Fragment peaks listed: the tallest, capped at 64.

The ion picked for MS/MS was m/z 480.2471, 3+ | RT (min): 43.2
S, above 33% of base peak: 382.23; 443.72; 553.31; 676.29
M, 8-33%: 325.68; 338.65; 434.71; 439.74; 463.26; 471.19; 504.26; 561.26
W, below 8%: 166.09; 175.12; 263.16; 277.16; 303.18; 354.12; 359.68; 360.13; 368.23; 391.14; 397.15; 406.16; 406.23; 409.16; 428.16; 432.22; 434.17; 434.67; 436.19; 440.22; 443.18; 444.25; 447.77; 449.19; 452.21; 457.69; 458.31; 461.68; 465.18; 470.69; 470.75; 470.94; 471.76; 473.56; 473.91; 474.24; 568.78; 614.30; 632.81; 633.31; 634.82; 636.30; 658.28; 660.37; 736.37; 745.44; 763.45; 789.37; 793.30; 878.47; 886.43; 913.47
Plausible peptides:
  GRPEIPLDEEQR (confidence 0.99)
Mods: none
Molecular formula: C60H99N19O22
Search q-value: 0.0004
Source protein: Histone-lysine N-methyltransferase SETD2 (Setd2, E9Q5F9)
Protein positions: 956-967
Taxon: Mus musculus
Labelled peaks: 443.72 [y7++], 553.31 [b5], 382.23 [b7++], 676.29 [y5], 325.68 [b6++], 439.74 [b8++], 504.26 [b9++], 561.26 [y4], 434.71 [y7-H2O++], 338.65 [y5++], 568.78 [b10++], 789.37 [y6], 432.22 [y3], 886.43 [y7], 763.45 [b7], 277.16 [b5++], 633.31 [b11++ isotope], 303.18 [y2], 632.81 [b11++], 474.24 [prec-H2O+++], 175.12 [y1], 440.22 [b4], 745.44 [b7-H2O], 658.28 [y5-H2O], 878.47 [b8]

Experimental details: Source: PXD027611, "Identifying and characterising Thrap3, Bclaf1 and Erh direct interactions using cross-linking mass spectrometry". The sample was obtained from Mus musculus. Digested with trypsin. Fragment spectra were generated by CID and measured on Orbitrap Fusion Lumos.